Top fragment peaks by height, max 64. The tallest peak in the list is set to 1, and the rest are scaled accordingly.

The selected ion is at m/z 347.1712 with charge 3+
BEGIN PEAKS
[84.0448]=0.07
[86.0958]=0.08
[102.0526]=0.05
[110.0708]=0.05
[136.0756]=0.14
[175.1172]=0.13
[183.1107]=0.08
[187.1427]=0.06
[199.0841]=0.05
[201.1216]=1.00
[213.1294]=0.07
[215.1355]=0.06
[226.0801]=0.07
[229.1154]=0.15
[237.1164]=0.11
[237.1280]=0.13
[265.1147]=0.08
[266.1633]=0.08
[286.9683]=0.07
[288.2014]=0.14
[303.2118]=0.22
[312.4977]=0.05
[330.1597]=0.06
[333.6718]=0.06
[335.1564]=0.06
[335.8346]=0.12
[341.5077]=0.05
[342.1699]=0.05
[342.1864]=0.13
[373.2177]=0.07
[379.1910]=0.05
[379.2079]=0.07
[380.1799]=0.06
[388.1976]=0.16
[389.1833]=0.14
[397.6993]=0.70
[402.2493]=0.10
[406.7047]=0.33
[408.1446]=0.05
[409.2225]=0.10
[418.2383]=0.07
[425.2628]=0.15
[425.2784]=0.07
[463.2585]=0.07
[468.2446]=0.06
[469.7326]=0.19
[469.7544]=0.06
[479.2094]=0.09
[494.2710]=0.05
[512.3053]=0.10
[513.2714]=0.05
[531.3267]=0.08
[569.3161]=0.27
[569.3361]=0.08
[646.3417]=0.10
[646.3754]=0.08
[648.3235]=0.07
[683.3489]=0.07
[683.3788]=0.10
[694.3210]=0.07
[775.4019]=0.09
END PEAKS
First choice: TYEDIDKR - high
Formula: C44H70N12O17 | Share of listed intensity explained: 23% | Bond coverage: 7 of 7 | Protein: Small ribosomal subunit protein mS22 (MRPS22, P82650) | Residues: 249-256 | Species: Homo sapiens | Order not fixed by the main ion series: none
Annotated peaks: {"E-H2O immonium": 84.04, "L/I immonium": 86.10, "Y immonium": 136.08, "y1": 175.12, "a2": 237.13, "b2": 265.11, "y4++": 266.16, "y2": 303.21, "y6-H2O++": 379.19, "y6++": 388.20, "y3": 418.24, "y7++": 469.73, "y4": 531.33, "y5": 646.34, "y6": 775.40}

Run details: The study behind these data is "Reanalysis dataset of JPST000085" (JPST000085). The sample was obtained from Homo sapiens. Experimental condition: strain: 585A1 induced pluripotent stem cell line; material: cells. Cleavage enzyme: trypsin. The spectra were recorded on TripleTOF 5600.